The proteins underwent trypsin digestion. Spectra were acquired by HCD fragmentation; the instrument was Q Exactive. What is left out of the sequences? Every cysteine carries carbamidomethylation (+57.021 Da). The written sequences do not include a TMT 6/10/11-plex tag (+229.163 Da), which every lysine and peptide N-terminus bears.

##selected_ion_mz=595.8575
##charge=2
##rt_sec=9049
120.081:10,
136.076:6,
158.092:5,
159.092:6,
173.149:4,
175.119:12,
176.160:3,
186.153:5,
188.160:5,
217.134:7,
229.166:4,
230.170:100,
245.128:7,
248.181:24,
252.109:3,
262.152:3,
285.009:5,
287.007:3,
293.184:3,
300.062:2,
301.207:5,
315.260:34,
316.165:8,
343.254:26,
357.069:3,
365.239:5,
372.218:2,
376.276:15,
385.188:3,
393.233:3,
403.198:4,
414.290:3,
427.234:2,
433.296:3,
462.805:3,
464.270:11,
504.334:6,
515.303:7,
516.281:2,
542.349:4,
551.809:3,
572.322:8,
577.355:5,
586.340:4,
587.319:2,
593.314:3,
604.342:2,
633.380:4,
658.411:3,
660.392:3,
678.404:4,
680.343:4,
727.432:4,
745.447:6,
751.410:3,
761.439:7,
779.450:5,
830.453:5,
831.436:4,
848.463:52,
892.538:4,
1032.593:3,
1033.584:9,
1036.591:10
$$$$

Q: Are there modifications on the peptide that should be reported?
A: No, none to report.

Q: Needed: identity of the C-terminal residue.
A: Arginine (R).

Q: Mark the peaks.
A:
175.119,y(1) +R
262.152,y(2) +S
604.342,y(6)
751.410,y(7) +F
848.463,y(8) +P
343.254,b(1) +I
658.411,b(4) +PFA
745.447,b(5) +S
158.092,y(1)-17
245.128,y(2)-17
316.165,y(3)-17
516.281,y(5)-17
587.319,y(6)-17
830.453,y(8)-18
831.436,y(8)-17
727.432,b(5)-18
315.260,a(1)
403.198,int(PFAS)
120.081,imm. F
230.170,whole tag

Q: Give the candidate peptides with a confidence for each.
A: IPFASLASR (99%)

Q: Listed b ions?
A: b1, b4 and b5.

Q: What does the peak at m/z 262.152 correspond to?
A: m/z 262.152 represents y(2), namely the last 2 residues (SR), charge 1+.

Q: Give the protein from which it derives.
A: Glycogen debranching enzyme (AGL, P35573), residues 890 to 898.

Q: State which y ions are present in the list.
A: y1, y2, y6, y7 and y8.